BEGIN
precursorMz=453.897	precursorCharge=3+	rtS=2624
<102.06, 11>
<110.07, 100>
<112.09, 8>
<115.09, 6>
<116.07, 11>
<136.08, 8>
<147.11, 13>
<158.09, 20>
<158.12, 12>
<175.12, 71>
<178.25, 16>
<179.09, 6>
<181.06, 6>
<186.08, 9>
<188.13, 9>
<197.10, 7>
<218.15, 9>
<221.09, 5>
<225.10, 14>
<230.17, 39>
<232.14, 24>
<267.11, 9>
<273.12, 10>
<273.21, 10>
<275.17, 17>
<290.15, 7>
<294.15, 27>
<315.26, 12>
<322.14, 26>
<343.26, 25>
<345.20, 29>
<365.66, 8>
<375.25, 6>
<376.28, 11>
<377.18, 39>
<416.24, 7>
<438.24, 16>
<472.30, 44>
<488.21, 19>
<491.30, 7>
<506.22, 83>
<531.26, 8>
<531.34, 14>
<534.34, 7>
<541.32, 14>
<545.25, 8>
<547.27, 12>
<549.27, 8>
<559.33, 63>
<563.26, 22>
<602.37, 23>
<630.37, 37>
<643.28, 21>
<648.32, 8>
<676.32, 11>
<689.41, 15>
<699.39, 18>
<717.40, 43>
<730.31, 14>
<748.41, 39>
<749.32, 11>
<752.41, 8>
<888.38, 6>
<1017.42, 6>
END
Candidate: [+229.1629]-LESASHESDR, 0.99
Elemental formula: C52[13C]4H91N16[15N]O22 | Intensity explained: 67% | Cleavages seen: 9 of 9 | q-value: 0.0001 | Source protein: histidine kinase (Dhaf_2285, B8FSV5) | Residues: 280-289 | Organism: Desulfitobacterium hafniense | Residues the ladder does not order: none
Peaks accounted for:
102.06  imm(E)
110.07  imm(H)
112.09  imm(R-NH3)
158.09  y1-NH3
175.12  y1
197.10  int(SH-CO)
225.10  int(SH)
230.17  tag ion
267.11  int(HE)
273.12  y2-NH3
290.15  y2
315.26  a1
322.14  y5++
343.26  b1
365.66  y6++
377.18  y3
472.30  b2
488.21  y4-H2O
506.22  y4
531.34  a3
541.32  b3-H2O
559.33  b3
602.37  a4
630.37  b4
643.28  y5
689.41  a5
699.39  b5-H2O
717.40  b5
730.31  y6
888.38  y8
1017.42  y9

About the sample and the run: The origin of the sample is Desulfitobacterium hafniense DCB-2. Sample details: strain: DCB-2; material: cells; extract: OFF-Gel peptide fraction; fraction: 01. Peptides were generated by digestion with trypsin. Instrument and fragmentation method: Orbitrap Fusion Lumos, HCD.